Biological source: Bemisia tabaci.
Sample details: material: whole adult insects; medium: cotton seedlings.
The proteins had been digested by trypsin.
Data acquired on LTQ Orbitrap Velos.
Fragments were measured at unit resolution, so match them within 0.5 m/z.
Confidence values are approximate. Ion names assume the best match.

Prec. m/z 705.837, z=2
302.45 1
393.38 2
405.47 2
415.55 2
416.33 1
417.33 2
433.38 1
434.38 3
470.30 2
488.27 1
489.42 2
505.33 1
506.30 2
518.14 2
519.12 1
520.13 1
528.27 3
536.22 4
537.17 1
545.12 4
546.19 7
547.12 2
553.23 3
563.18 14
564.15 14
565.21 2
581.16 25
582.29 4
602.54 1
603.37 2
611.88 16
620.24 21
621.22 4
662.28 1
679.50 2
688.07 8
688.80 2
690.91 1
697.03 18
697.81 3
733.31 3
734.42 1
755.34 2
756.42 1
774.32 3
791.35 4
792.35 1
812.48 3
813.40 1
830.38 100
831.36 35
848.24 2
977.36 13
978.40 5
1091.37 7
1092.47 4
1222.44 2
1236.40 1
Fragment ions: y6 (620.24), y7 (733.31), y8 (830.38), y9 (977.36), y9 2+ (489.42), y10 (1091.37), y11 (1222.44), y11 2+ (611.88), b5 (581.16), b7 (791.35), y5-H2O (545.12), y8-H2O (812.48), b5-NH3 (564.15), b7-NH3 (774.32), a5 (553.23), y5 or b5-H2O (563.18), parent-H2O 2+ (697.03), b5-NH3 M+1 (565.21), b5 M+1 (582.29), y6 M+1 (621.22), y7 M+1 (734.42), b7 M+1 (792.35), y8 M+1 (831.36), y10 M+1 (1092.47)
Putative IDs:
1. STMNFPIGGTTER - 99%
Modifications: none | Chemical formula: C59H95N17O21S | Bond coverage: 6 of 12 | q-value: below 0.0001 | Source protein: fumarate hydratase (BEMITA_LOCUS5487, A0A7S5HFZ5) | Residues: 66-78 | Protein's organism: Bemisia tabaci